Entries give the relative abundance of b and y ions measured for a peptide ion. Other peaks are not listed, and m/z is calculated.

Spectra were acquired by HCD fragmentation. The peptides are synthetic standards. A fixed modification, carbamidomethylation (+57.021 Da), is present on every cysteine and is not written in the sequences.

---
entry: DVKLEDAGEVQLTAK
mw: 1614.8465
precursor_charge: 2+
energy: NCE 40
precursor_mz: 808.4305
mass: [147.113, 215.103, 218.150, 319.198, 343.198, 432.282, 456.282, 560.340, 585.324, 659.409, 700.351, 701.383, 771.388, 788.451, 828.410, 845.473, 916.510, 957.452, 1031.537, 1056.521, 1160.579, 1184.579, 1273.663]
intensity: [861, 220, 759, 999, 297, 692, 715, 409, 216, 245, 80, 49, 63, 63, 72, 197, 204, 179, 164, 41, 161, 28, 112]
label: ["y1", "b2", "y2", "y3", "b3", "y4", "b4", "y5", "b5", "y6", "b6", "y13++", "b7", "y7", "b8", "y8", "y9", "b9", "y10", "b10", "y11", "b11", "y12"]

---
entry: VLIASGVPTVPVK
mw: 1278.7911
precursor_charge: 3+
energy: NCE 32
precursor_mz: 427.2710
mass: [147.113, 213.160, 246.181, 320.705, 326.244, 343.234, 442.302, 541.334, 543.350, 640.403, 883.525, 937.572, 954.562]
intensity: [298, 360, 65, 896, 62, 999, 207, 114, 238, 792, 17, 24, 21]
label: ["y1", "b2", "y2", "y6++", "b3", "y3", "y4", "b6", "y5", "y6", "y9", "b10", "y10"]

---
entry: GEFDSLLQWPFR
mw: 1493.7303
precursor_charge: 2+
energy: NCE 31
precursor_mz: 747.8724
mass: [175.119, 187.071, 322.187, 334.140, 419.240, 449.167, 536.199, 605.319, 649.283, 733.378, 762.367, 846.462, 890.425, 959.546, 1046.578, 1076.505, 1161.605, 1308.674]
intensity: [110, 196, 28, 54, 462, 54, 31, 445, 54, 504, 13, 999, 11, 254, 344, 16, 258, 120]
label: ["y1", "b2", "y2", "b3", "y3", "b4", "b5", "y4", "b6", "y5", "b7", "y6", "b8", "y7", "y8", "b9", "y9", "y10"]

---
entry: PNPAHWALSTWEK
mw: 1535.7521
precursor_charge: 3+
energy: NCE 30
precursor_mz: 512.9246
mass: [147.113, 212.103, 259.130, 276.155, 309.156, 352.169, 380.193, 382.203, 387.688, 444.230, 462.235, 510.761, 517.252, 563.282, 579.291, 614.809, 650.314, 663.336, 720.357, 763.398, 834.436, 1020.515]
intensity: [240, 521, 84, 75, 29, 131, 63, 60, 194, 36, 71, 55, 238, 132, 304, 98, 241, 999, 337, 253, 247, 111]
label: ["y1", "b2", "b5++", "y2", "b3", "b6++", "b4", "y6++", "b7++", "b8++", "y3", "y8++", "b5", "y4", "y9++", "y10++", "y5", "y11++", "y12++", "y6", "y7", "y8"]

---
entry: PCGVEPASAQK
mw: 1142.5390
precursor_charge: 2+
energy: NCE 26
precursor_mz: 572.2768
mass: [147.113, 258.091, 315.112, 414.181, 523.750, 543.223, 601.330, 730.373, 869.382, 886.463, 1046.494]
intensity: [202, 835, 206, 238, 707, 432, 538, 444, 205, 999, 330]
label: ["y1", "b2", "b3", "b4", "y10++", "b5", "y6", "y7", "b9", "y9", "y10"]

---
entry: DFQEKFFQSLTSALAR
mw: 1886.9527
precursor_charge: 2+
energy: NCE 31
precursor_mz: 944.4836
mass: [175.119, 246.156, 263.103, 359.240, 391.161, 430.277, 517.309, 520.204, 618.357, 648.299, 684.885, 731.441, 749.407, 795.367, 813.436, 818.473, 886.970, 942.436, 946.532, 1093.600, 1240.668, 1368.763, 1497.806]
intensity: [199, 81, 235, 78, 285, 58, 133, 237, 210, 65, 238, 155, 110, 263, 66, 420, 121, 102, 489, 915, 999, 285, 185]
label: ["y1", "y2", "b2", "y3", "b3", "y4", "y5", "b4", "y6", "b5", "y12++", "y7", "y13++", "b6", "y14++", "y8", "y15++", "b7", "y9", "y10", "y11", "y12", "y13"]

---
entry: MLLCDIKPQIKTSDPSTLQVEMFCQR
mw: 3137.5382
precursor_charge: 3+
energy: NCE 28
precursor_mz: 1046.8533
mass: [175.119, 245.132, 358.216, 463.208, 518.247, 549.247, 610.277, 633.273, 670.875, 721.399, 741.317, 746.358, 748.355, 764.915, 822.428, 870.360, 874.453, 914.471, 963.956, 964.995, 969.428, 1021.537, 1097.487, 1133.054, 1197.101, 1210.571, 1253.643, 1311.157, 1311.618, 1391.172, 1398.650, 1447.714, 1495.703, 1610.730, 1643.849, 1697.762, 1798.810]
intensity: [152, 616, 196, 111, 91, 50, 210, 289, 52, 87, 249, 252, 365, 60, 452, 617, 68, 60, 138, 82, 619, 65, 544, 313, 236, 218, 58, 109, 305, 158, 132, 56, 999, 59, 121, 94, 56]
label: ["y1", "b2", "b3", "y3", "b4", "y8++", "y4", "b5", "b11++", "b12++", "y5", "b6", "y12++", "b13++", "b14++", "y6", "b7", "b16++", "y16++", "b17++", "y7", "b18++", "y8", "y19++", "y20++", "y9", "y21++", "y22++", "y10", "y23++", "y11", "y24++", "y12", "y13", "b14", "y14", "y15"]